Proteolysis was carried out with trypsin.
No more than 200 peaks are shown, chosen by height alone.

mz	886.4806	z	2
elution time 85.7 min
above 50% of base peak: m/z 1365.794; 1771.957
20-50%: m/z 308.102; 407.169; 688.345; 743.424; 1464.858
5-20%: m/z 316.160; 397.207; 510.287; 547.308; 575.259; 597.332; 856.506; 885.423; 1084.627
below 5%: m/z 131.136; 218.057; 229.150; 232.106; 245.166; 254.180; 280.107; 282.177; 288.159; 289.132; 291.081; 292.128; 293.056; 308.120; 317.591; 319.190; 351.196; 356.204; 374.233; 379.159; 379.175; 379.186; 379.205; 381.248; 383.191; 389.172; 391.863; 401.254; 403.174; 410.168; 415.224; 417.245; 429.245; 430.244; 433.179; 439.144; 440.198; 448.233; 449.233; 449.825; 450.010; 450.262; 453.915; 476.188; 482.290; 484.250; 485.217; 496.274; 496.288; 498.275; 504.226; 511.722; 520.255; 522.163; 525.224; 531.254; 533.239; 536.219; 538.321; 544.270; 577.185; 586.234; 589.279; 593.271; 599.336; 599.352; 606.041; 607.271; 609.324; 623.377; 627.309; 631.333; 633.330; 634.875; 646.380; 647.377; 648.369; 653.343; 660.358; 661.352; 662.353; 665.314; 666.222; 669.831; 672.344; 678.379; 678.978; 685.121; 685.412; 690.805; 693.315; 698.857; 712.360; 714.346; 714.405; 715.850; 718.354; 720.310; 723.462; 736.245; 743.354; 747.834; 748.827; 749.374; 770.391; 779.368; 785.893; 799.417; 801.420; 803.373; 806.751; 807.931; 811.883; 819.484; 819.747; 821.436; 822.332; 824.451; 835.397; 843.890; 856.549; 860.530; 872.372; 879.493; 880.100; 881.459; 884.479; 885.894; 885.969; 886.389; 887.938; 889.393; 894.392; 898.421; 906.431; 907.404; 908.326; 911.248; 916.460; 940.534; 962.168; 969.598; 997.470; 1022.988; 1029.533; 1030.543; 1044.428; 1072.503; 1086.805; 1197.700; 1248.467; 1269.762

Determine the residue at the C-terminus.
Lysine, i.e. K.

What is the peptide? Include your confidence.
FC(+57.02)VPAIDIIPVVEATK
Probability: 99%

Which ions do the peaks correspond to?
1365.794: y13, 1771.957: precursor, 407.169: b3, 308.102: b2, 743.424: y7, 688.345: b6, 1464.858: y14, 1084.627: y10, 575.259: b5, 856.506: y8, 397.207: int(PAID), 547.308: y5, 510.287: int(PAIDI), 623.377: int(PAIDII), 379.175: a3, 969.598: y9, 448.233: y4, 916.460: b8, 803.373: b7, 1029.533: b9, 1197.700: y11, 280.107: a2, 1030.543: b9 13C, 319.190: y3, 504.226: b4, 646.380: y6, 634.875: y12^2+, 496.274: int(PVVEA), 381.248: int(VPAI), 599.352: y11^2+